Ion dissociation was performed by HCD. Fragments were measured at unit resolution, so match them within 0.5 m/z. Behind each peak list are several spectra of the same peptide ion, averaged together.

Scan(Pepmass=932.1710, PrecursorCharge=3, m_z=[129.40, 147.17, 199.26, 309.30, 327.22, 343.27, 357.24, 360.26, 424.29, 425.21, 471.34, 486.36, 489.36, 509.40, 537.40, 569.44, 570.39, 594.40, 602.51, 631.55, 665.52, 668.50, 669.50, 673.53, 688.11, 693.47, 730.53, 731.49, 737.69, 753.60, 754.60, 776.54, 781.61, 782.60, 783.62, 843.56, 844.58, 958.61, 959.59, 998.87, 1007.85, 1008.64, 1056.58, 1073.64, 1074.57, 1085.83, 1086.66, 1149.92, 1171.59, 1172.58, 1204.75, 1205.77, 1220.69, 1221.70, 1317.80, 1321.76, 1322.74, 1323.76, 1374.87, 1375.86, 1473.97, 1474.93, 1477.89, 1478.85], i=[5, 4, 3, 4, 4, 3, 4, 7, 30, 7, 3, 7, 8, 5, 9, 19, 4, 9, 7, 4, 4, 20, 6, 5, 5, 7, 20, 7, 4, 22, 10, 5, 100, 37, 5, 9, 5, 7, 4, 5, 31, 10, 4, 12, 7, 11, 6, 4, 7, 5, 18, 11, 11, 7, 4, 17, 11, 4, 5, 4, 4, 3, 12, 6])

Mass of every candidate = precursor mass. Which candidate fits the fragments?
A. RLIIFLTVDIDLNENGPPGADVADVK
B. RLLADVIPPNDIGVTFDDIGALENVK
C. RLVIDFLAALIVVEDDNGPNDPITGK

Best fit: B

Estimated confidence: 0.99
Fragment matches: 781.61 [b7], 782.60 [b7 13C], 1007.85 [y19++], 753.60 [a7], 730.53 [y7], 668.50 [b6], 569.44 [b5], 1204.75 [b11], 1321.76 [y12], 1477.89 [y14], 1073.64 [y10], 1220.69 [y11], 1322.74 [y12 13C], 1205.77 [b11 13C], 843.56 [y8], 537.40 [y10++], 489.36 [y4], 731.49 [y7 13C], 602.51 [y5], 958.61 [y9], 1221.70 [y11 13C], 1074.57 [y10 13C], 360.26 [y3], 1478.85 [y14 13C], 669.50 [b6 13C], 673.53 [y6], 1374.87 [b13], 688.11 [b13++], 1056.58 [y10-NH3], 570.39 [b5 13C], 1375.86 [b13 13C], 737.69 [b14++], 147.17 [y1], 1317.80 [b12], 959.59 [y9 13C], 1473.97 [b14], 471.34 [y4-H2O], 343.27 [y3-NH3], 1474.93 [b14 13C]